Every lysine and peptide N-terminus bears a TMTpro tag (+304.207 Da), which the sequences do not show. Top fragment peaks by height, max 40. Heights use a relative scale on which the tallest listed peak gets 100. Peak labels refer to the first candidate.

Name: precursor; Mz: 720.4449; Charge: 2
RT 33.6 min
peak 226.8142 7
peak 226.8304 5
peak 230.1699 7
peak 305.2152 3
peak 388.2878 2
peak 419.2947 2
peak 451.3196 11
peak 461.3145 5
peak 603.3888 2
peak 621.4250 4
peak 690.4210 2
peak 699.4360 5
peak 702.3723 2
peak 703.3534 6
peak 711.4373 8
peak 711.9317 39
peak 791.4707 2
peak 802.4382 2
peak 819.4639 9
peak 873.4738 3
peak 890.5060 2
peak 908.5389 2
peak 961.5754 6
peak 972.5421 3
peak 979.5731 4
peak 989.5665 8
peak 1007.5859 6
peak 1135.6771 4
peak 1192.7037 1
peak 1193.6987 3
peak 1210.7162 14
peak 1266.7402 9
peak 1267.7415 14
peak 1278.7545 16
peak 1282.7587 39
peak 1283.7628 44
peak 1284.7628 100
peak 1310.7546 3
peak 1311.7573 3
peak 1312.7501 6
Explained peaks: [(451.3196, "y1 +K"), (621.4250, "y3 +AV"), (908.5389, "y6 +ASE"), (979.5731, "y7 +A"), (461.3145, "b1 +R"), (603.3888, "b3 +AA"), (690.4210, "b4 +S"), (819.4639, "b5 +E"), (890.5060, "b6 +A"), (989.5665, "b7 +V"), (802.4382, "b5-NH3"), (873.4738, "b6-NH3"), (972.5421, "b7-NH3"), (791.4707, "a5"), (961.5754, "a7"), (711.4373, "prec-H2O^2+"), (711.9317, "prec-NH3^2+"), (305.2152, "tag ion")]
Sequences that fit:
#1 RAASEAVK - 0.99
PTMs: only the fixed ones
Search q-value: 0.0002
Measured neutral mass: 1438.875 Da
Order taken from the database: none

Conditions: The digestion used trypsin. Instrument | Orbitrap Fusion Lumos.